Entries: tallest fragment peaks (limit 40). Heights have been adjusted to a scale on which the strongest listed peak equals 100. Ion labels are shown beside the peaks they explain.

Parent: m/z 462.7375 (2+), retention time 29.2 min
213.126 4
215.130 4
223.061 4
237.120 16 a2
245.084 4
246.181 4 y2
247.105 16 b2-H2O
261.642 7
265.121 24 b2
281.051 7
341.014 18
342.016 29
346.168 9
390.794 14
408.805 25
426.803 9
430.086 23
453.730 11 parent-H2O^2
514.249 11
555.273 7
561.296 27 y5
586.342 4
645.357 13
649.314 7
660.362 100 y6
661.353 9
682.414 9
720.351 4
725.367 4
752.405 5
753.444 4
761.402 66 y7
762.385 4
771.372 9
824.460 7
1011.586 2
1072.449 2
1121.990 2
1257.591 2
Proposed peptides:
1. YTVDEAVK (0.95)
Calculated monoisotopic mass: 923.4600 Da
Precursor neutral mass: 923.460 Da

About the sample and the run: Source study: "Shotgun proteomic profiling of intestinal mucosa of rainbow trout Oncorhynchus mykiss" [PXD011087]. The origin of the sample is Oncorhynchus mykiss. Cleaved with trypsin. Which instrument? TripleTOF 5600.